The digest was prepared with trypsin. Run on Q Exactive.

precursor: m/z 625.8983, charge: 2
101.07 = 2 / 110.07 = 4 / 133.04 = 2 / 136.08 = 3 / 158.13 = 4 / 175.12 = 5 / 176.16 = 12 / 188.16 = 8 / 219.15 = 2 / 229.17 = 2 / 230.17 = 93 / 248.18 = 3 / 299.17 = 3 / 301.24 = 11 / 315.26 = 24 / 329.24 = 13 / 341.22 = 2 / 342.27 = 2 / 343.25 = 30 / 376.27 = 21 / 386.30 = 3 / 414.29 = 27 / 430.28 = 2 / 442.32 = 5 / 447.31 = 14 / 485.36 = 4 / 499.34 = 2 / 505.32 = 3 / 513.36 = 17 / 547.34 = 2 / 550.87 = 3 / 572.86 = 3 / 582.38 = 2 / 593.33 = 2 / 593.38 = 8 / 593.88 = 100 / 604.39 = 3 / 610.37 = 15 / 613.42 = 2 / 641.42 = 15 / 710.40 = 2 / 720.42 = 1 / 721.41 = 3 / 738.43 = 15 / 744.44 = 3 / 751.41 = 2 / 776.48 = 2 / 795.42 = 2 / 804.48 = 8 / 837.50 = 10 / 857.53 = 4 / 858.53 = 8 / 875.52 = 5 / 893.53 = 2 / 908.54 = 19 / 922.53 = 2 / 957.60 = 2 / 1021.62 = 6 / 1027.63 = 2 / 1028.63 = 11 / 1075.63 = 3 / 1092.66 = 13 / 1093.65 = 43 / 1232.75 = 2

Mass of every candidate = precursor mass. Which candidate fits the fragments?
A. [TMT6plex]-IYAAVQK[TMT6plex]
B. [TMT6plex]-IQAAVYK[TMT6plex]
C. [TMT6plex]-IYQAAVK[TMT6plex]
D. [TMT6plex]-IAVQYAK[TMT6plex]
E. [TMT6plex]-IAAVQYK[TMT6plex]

[TMT6plex]-IAVQYAK[TMT6plex], candidate D.

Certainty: 0.95
Peak identities:
ion	m/z
intact tag	230.17
b1+	343.25
b2+	414.29
a1+	315.26
y1+	376.27
y6+	908.54
b3+	513.36
y4+	738.43
b4+	641.42
y3+	610.37
y2+	447.31
y5+	837.50
b5+	804.48
b6+	875.52
a3+	485.36
y4-NH3+	721.41
immonium Y	136.08
a2+	386.30
internal-AVQ	299.17
a5+	776.48
y2-NH3+	430.28
a4+	613.42
immonium Q	101.07
y4-H2O+	720.42